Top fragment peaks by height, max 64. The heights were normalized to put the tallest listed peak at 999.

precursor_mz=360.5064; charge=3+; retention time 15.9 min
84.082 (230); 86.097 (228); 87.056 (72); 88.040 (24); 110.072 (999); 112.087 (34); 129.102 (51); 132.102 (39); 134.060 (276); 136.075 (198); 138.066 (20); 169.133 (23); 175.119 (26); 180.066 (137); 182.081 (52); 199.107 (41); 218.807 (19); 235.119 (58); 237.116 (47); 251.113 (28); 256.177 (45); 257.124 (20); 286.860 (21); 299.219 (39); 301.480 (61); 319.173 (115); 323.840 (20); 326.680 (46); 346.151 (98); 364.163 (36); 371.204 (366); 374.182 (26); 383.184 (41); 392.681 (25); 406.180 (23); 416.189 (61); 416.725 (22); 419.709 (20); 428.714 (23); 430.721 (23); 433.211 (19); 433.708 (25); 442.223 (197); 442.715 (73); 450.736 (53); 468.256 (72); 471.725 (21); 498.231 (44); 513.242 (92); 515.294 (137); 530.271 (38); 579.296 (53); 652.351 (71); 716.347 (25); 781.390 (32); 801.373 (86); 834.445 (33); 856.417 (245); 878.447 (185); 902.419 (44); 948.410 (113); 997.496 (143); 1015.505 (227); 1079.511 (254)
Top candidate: HPEHSRGM[Oxidation]L
Confidence: near certain, 99%
Alternative assignments: none
PTMs: oxidation on M8 | Explained intensity: 42% | Bond coverage: 6 of 8 | Organism: Homo sapiens | Measured neutral mass: 1078.497 Da | Order taken from the database: S5-G7
Assignments: 86.10 -> imm L/I | 110.07 -> imm H | 112.09 -> imm R-NH3 | 132.10 -> y_1 | 235.12 -> b_2 | 251.11 -> b_4²⁺ | 346.15 -> b_3-H2O | 364.16 -> b_3 | 392.68 -> b_7-NH3²⁺ | 471.73 -> y_8²⁺ | 515.29 -> y_5-CH4SO | 579.30 -> y_5 | 652.35 -> y_6-CH4SO | 716.35 -> y_6 | 781.39 -> y_7-CH4SO | 801.37 -> b_7 | 878.45 -> y_8-CH4SO | 948.41 -> b_8 | 1079.51 -> prec

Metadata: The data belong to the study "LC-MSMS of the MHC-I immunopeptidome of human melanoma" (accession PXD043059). Biological source: Homo sapiens. Experimental condition: extract: MHC class I immunoprecipitated peptides. The peptides were not produced by a protease digestion step. The measurements were made on orbitrap.